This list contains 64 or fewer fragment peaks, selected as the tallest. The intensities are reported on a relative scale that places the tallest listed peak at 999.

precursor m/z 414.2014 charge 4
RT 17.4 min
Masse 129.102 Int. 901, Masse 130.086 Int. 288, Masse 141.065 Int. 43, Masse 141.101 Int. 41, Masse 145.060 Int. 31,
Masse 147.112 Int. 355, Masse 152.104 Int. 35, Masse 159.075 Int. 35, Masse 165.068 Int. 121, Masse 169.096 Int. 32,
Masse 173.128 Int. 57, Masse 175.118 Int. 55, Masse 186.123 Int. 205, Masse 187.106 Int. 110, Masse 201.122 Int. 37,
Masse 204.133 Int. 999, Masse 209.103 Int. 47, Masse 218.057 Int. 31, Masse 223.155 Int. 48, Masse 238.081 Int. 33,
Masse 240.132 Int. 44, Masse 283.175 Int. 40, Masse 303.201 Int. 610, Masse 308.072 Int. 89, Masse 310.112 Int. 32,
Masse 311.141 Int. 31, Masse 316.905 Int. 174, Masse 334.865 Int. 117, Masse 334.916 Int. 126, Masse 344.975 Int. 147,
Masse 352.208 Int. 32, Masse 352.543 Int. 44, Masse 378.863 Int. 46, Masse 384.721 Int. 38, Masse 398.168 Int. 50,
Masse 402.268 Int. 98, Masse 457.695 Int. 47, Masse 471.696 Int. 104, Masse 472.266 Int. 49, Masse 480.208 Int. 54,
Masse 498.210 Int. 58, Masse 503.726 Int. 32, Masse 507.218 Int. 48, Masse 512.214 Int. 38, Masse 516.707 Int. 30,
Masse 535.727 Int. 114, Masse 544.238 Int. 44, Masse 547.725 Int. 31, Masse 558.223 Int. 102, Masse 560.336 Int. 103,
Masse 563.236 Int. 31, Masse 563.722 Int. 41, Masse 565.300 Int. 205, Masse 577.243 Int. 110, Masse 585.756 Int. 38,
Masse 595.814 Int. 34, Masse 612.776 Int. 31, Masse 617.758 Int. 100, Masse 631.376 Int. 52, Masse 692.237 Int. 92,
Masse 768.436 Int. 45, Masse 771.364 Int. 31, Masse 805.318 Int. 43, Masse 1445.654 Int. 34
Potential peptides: {"M(ox)C(cam)GVDH(cam)IHAGTVVGK": 0.50, "M(ox)C(cam)GVD(cam)HIHAGTVVGK": 0.20}
Positional isomers that this scan does not fully resolve.
Peak labels (best match):
Masse 129.102 Int. 901 y1-H2O, Masse 130.086 Int. 288 y1-NH3, Masse 141.065 Int. 43 GT-H2O internal, Masse 141.101 Int. 41 ?, Masse 145.060 Int. 31 ?,
Masse 147.112 Int. 355 y1, Masse 152.104 Int. 35 y3++, Masse 159.075 Int. 35 GT internal, Masse 165.068 Int. 121 ?, Masse 169.096 Int. 32 ?,
Masse 173.128 Int. 57 TV-CO internal, Masse 175.118 Int. 55 ?, Masse 186.123 Int. 205 y2-H2O, Masse 187.106 Int. 110 y2-NH3, Masse 201.122 Int. 37 TV internal,
Masse 204.133 Int. 999 y2, Masse 209.103 Int. 47 HA internal, Masse 218.057 Int. 31 C(cam)G internal, Masse 223.155 Int. 48 ?, Masse 238.081 Int. 33 ?,
Masse 240.132 Int. 44 ?, Masse 283.175 Int. 40 ?, Masse 303.201 Int. 610 y3, Masse 308.072 Int. 89 b2, Masse 310.112 Int. 32 DH(cam) internal,
Masse 311.141 Int. 31 ?, Masse 316.905 Int. 174 ?, Masse 334.865 Int. 117 ?, Masse 334.916 Int. 126 ?, Masse 344.975 Int. 147 ?,
Masse 352.208 Int. 32 ?, Masse 352.543 Int. 44 ?, Masse 378.863 Int. 46 ?, Masse 384.721 Int. 38 y8++, Masse 398.168 Int. 50 ?,
Masse 402.268 Int. 98 y4, Masse 457.695 Int. 47 ?, Masse 471.696 Int. 104 ?, Masse 472.266 Int. 49 ?, Masse 480.208 Int. 54 ?,
Masse 498.210 Int. 58 ?, Masse 503.726 Int. 32 ?, Masse 507.218 Int. 48 ?, Masse 512.214 Int. 38 b8++, Masse 516.707 Int. 30 ?,
Masse 535.727 Int. 114 ?, Masse 544.238 Int. 44 ?, Masse 547.725 Int. 31 b9++, Masse 558.223 Int. 102 ?, Masse 560.336 Int. 103 y6,
Masse 563.236 Int. 31 ?, Masse 563.722 Int. 41 ?, Masse 565.300 Int. 205 ?, Masse 577.243 Int. 110 ?, Masse 585.756 Int. 38 ?,
Masse 595.814 Int. 34 y11++, Masse 612.776 Int. 31 ?, Masse 617.758 Int. 100 b11-H2O++, Masse 631.376 Int. 52 y7, Masse 692.237 Int. 92 ?,
Masse 768.436 Int. 45 y8, Masse 771.364 Int. 31 ?, Masse 805.318 Int. 43 ?, Masse 1445.654 Int. 34 ?

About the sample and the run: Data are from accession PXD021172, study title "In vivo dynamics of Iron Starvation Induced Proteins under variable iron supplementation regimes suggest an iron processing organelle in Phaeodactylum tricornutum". The sample material stems from Phaeodactylum tricornutum. Recorded for this sample: material: cells. The protease used was trypsin. Mass spectrometer used: Q Exactive Plus.